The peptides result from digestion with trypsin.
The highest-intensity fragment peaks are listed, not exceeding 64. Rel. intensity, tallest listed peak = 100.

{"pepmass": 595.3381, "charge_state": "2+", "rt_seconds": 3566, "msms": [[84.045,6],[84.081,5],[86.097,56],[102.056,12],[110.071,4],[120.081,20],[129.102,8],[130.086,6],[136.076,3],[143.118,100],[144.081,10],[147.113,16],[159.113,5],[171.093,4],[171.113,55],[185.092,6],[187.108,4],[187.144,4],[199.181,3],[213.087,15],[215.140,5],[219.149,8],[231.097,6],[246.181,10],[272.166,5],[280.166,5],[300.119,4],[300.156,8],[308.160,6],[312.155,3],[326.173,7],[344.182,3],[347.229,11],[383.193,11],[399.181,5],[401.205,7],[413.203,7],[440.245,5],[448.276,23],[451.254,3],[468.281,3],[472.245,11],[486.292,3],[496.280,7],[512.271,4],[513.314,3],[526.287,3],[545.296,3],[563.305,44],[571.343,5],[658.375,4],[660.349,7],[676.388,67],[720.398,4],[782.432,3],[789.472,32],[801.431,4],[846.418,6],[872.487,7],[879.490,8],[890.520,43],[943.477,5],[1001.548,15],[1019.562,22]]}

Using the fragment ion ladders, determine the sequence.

A neutral mass of 1188.662 Da follows from the precursor at m/z 595.3381 with charge 2+.

y ladder from the C-terminus, baseline water + proton = 19.018:
y1 147.113: +128.095 = K
y2 246.181: +99.068 = V
y3 347.229: +101.048 = T
y4 448.276: +101.047 = T
y5 563.305: +115.029 = D
y6 676.388: +113.083 = L/I
y7 789.472: +113.084 = L/I
y8 890.520: +101.048 = T
y9 1019.562: +129.042 = E
Going from the last y ion to the whole peptide (MH+): 170.11 = perhaps A + V, or G + L/I (order unknown)

b series, read from the N-terminus, starting from a proton (1.007):
b2 171.113: +170.106 = perhaps A + V, or G + L/I (order unknown)
b3 300.156: +129.043 = E
b4 401.205: +101.049 = T

Result: {170.106}ETLLDTTVK, incomplete where a mass is shown. Each L may be isoleucine.

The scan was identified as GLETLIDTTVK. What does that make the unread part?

GL weighs 170.106, for the gap of 170.106.
The peptide's calculated mass is 1188.660 Da.

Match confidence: near certain
Peak annotations: Imm-E-H2O 84.05; Imm-K-NH3 84.08; Imm-L/I 86.10; Imm-E 102.06; y1-H2O 129.10; y1-NH3 130.09; a2 143.12; y1 147.11; b2 171.11; int. TL-CO 187.14; int. ET-H2O 213.09; int. TL 215.14; int. ET 231.10; y2 246.18; b3 300.16; int. LET-H2O 326.17; int. LET 344.18; y3 347.23; b4-H2O 383.19; b4 401.21; y4 448.28; b5-H2O 496.28; y5-H2O 545.30; y5 563.31; y6-H2O 658.38; y6 676.39; y7 789.47; y8 890.52; y9-H2O 1001.55; y9 1019.56